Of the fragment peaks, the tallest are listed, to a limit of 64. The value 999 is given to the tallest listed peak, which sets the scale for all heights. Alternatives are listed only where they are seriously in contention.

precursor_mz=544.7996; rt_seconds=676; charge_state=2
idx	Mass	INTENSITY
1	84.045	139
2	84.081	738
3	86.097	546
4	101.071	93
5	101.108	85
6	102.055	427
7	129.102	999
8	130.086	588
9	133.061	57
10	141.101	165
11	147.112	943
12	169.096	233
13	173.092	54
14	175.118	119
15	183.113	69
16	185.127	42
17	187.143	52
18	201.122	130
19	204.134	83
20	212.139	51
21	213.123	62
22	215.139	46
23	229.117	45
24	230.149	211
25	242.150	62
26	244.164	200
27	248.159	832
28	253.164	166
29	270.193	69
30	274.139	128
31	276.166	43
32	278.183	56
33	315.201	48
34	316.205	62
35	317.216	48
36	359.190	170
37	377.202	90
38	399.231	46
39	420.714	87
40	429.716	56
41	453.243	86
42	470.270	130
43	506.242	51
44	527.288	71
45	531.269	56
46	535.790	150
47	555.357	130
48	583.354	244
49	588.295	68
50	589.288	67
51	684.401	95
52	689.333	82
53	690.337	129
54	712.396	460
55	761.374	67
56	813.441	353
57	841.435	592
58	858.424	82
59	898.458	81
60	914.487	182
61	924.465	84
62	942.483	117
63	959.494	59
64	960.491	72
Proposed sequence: IREAIEETK (confidence 99%)
PTMs: none
Elemental formula: C46H81N13O17
Monoisotopic mass: 1087.5873 Da
Error: -2.5 ppm
Protein: Chaperone protein ClpB (clpB, A0A0K2GCG7)
Protein positions: 474-482
Measured neutral mass: 1087.585 Da
Fragment ions: 147.11 is y1+; 248.16 is y2+; 377.20 is y3+; 506.24 is y4+; 270.19 is b2+; 399.23 is b3+; 470.27 is b4+; 583.35 is b5+; 712.40 is b6+; 841.44 is b7+; 942.48 is b8+; 129.10 is y1-H2O+; 130.09 is y1-NH3+; 230.15 is y2-H2O+; 359.19 is y3-H2O+; 253.16 is b2-NH3+; 453.24 is b4-NH3+; 924.47 is b8-H2O+; 555.36 is a5+; 684.40 is a6+; 813.44 is a7+; 914.49 is a8+; 535.79 is p-H2O++; 185.13 is internal AI; 84.05 is immonium E-H2O; 84.08 is immonium K-NH3; 86.10 is immonium L/I; 101.11 is immonium K; 102.06 is immonium E

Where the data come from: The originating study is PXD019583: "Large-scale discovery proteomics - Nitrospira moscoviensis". The origin of the sample is Nitrospira moscoviensis. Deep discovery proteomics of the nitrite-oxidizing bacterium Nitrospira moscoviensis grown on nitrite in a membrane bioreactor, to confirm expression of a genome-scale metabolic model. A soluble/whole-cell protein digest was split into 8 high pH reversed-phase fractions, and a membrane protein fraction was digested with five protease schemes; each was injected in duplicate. Sample details: run type: fraction series; strain: M-1; genome: NZ_CP011801.1; material: cells; medium: NOB mineral salts medium with nitrite; setting: membrane bioreactor, steady state; extract: soluble protein fraction, high pH reversed-phase fractionated; fraction: high pH fraction 1. Enzymatic digestion was performed using trypsin. The mass spectrometer was Q Exactive.